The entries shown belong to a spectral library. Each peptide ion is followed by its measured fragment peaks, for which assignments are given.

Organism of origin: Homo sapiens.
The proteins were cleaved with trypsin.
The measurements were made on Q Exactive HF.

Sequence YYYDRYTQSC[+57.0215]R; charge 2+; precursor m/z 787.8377
```
110.0714	7
112.0871	11 immonium R-NH3
133.0436	7 immonium C(cam)
136.0758	100 immonium Y
158.0928	7 y1-NH3
175.1192	38 y1
299.1394	68 a2
318.1236	9 y2-NH3
327.1341	25 b2
335.1503	6 y2
405.1557	8 y3-NH3
422.1829	8 y3
477.2167	6 y7-NH3++
485.7303	81 y7++
550.2442	7 y4
651.2906	14 y5
672.3668	14
742.3367	11
755.3491	13
759.4411	6
761.3253	9 b5
765.8279	13
770.3112	9
778.8355	20 parent-H2O++
779.3272	31 parent-NH3++
814.3516	26 y6
953.4330	9 y7-NH3
1025.4313	8 b7
1068.4565	26 y8-NH3
1153.4983	10 b8
1188.5281	6
1213.5233	6
1231.5186	47 y9-NH3
1240.5251	7 b9
1372.5797	9
1373.5626	6
1394.5842	10 y10-NH3
1400.5719	6 b10
1418.5759	14
1419.5593	9
```
Chance of being right: 99%

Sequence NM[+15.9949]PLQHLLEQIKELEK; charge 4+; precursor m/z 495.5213
```
110.0711	26 immonium H
120.0806	28
129.1022	58 y1-H2O
130.0862	27 y1-NH3
136.0762	26
139.0505	21
147.1130	29 y1
153.0665	16
170.0928	40
175.1188	25
177.1020	42
181.0609	49
182.0686	17
183.1501	15
199.1811	24
205.0975	48
262.0866	24 b2
318.1808	45
339.2053	11 int PLQ
375.2369	15
389.2398	11 y3
446.2750	45
464.7624	17
465.0163	19
471.0118	15
471.2598	34
500.2736	13 y4-H2O
518.2848	11 y4
559.3575	100
565.3315	12 y9++
573.3380	38 y14+++
589.3429	12
621.8707	13 y10++
646.3768	22 y5
672.4443	70
690.4099	16 y11++
690.9030	14
745.9166	14 y12-NH3++
785.5247	27
1016.5623	12 y8
```
Chance of being right: 99%